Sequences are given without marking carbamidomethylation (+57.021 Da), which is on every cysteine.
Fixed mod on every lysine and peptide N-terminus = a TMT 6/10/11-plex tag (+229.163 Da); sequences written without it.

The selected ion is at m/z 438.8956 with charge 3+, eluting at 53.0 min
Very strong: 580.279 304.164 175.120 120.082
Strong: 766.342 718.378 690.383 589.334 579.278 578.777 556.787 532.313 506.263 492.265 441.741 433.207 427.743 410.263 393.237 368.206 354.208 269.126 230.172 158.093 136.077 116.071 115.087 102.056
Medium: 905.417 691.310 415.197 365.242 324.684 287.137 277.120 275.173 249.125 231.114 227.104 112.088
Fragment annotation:
  175.12 y1 +R
  304.16 y2 +E
  433.21 y3 +E
  580.28 y4 +F
  766.34 y6 +GE
  393.24 b1 +Y
  275.17 b2^2 +R
  368.21 b4^2 +GE
  441.74 b5^2 +F
  506.26 b6^2 +E
  158.09 y1-NH3
  287.14 y2-NH3
  415.20 y3-H2O
  691.31 y5-H2O
  905.42 y7-NH3
  532.31 b2-NH3
  589.33 b3-NH3
  718.38 b4-NH3
  365.24 a1
  249.13 internal EF-CO
  277.12 internal EF
  102.06 E immonium
  112.09 R-NH3 immonium
  120.08 F immonium
  136.08 Y immonium
  230.17 whole tag
Best match: YRGEFEER
Match probability: 99%
Formula: C55[13C]4H88N15[15N]O18
Calculated mass: 1313.6567 Da
Mass error: +6.3 ppm
Explained intensity: 73%
Cleavages seen: 6 of 7
Precursor neutral mass: 1313.665 Da

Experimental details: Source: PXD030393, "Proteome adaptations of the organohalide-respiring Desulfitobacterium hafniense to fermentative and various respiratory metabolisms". Organism: Desulfitobacterium hafniense DCB-2. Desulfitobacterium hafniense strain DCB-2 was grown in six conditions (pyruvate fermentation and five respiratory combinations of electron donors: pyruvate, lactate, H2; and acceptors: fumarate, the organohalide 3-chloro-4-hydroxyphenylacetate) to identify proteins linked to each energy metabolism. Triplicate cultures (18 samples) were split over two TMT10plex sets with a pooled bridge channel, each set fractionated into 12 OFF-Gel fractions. Sample conditions: strain: DCB-2; material: cells; extract: OFF-Gel peptide fraction; fraction: 03. For digestion, trypsin was used. Mass spectrometer: Orbitrap Fusion Lumos. Fragmentation method: HCD.